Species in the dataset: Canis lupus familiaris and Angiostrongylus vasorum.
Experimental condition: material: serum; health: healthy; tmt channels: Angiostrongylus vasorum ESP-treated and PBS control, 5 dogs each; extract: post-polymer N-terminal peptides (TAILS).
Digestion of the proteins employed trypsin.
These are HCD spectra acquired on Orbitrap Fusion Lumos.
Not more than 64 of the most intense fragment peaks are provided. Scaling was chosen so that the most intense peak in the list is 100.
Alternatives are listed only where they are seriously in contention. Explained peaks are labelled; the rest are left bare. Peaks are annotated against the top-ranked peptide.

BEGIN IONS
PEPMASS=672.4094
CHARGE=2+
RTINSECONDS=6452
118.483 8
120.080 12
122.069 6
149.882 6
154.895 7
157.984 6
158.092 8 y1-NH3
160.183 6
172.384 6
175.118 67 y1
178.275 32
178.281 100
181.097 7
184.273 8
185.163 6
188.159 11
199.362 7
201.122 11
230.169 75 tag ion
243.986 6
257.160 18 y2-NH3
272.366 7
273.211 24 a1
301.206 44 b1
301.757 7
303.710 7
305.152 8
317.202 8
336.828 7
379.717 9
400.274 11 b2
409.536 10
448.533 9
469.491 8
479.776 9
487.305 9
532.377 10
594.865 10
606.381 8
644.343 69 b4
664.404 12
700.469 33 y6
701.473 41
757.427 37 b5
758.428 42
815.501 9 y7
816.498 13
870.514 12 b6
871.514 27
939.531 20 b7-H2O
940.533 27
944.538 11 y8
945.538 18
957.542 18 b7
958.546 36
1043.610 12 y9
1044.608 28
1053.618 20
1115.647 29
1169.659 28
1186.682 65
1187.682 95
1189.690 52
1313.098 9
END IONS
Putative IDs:
1. (tmt)-AVEDIISLVR (confidence 0.99)
Modifications: a TMT 6/10/11-plex tag on the N-terminus; Elemental formula: C57[13C]4H107N14[15N]O18; Error: +1.4 ppm; Intensity explained: 34%; Bonds covered: 8 of 9; Precursor neutral mass: 1342.804 Da; Stretches of unproven order: L8-V9